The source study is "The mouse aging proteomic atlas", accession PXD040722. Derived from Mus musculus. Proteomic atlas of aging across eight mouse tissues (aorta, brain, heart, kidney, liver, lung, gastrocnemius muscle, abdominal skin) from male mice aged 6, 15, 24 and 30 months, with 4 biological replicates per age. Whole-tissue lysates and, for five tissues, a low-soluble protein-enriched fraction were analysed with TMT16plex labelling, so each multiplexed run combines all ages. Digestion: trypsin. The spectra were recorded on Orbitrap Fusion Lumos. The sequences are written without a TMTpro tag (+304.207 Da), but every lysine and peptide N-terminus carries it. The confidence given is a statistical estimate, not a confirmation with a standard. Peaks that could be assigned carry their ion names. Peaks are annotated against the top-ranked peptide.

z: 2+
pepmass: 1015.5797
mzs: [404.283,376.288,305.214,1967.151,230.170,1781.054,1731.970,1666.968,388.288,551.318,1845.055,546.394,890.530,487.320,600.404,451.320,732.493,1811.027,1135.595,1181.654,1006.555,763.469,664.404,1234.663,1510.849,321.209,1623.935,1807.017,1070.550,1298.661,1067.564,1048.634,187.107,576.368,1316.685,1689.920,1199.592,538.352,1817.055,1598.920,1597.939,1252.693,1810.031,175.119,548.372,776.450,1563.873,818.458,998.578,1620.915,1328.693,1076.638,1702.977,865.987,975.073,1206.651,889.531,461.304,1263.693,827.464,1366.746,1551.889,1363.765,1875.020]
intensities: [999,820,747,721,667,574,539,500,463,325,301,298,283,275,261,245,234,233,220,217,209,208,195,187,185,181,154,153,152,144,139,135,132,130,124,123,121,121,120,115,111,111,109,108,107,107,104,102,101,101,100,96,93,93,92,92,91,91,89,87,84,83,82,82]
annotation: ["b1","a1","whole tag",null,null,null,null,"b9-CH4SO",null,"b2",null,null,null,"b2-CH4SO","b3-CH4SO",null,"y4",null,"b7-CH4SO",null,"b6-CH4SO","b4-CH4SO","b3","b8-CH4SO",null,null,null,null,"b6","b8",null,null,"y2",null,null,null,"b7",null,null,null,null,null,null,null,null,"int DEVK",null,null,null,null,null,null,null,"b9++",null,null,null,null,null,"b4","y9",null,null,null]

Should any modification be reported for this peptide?
Yes, it has oxidation on M2.

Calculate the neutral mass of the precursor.
The neutral mass is 2029.145 Da, from (m/z − 1.00728) × 2.

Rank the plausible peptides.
{"VM(ox)IYQDEVKLPA": "99%"}

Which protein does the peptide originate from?
Caveolae-associated protein 1 (Cavin1, O54724), residues 155 to 166.

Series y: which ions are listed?
y2, y4 and y9.